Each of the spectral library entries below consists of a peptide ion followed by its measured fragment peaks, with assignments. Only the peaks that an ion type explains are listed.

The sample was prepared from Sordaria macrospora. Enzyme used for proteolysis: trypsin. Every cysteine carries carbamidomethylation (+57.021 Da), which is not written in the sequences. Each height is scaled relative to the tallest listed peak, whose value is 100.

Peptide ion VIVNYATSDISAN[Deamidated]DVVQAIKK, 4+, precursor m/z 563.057
159.08: 14 SA internal,
183.11: 3 IS-H2O internal,
185.16: 91 a2,
201.12: 38 IS internal,
203.07: 20 SD internal,
213.16: 43 b2,
214.12: 23 VN internal,
229.12: 4 DI internal,
231.06: 7 N[Deamidated]D internal,
250.12: 8 NY-CO internal,
275.21: 26 y2,
278.11: 12 NY internal,
286.10: 14 TSD-H2O internal,
298.14: 4 SDI-H2O internal,
299.17: 5 VQA internal,
302.10: 4 AN[Deamidated]D internal,
304.11: 18 TSD internal,
312.23: 5 b3,
316.15: 4 SDI internal,
327.20: 8 IVN internal,
349.15: 5 NYA internal,
377.18: 18 VNY internal,
388.29: 6 y3,
389.13: 5 SAN[Deamidated]D internal,
426.27: 10 b4,
448.22: 7 VNYA internal,
459.33: 22 y4,
490.26: 7 IVNY internal,
561.34: 5 a5,
570.36: 7 y5-NH3,
587.39: 17 y5,
589.33: 33 b5,
660.37: 7 b6,
686.45: 48 y6,
744.41: 4 b7-NH3,
785.53: 42 y7,
900.55: 28 y8,
1015.57: 100 y9,
1086.61: 46 y10,
1173.64: 71 y11
Probability: 0.99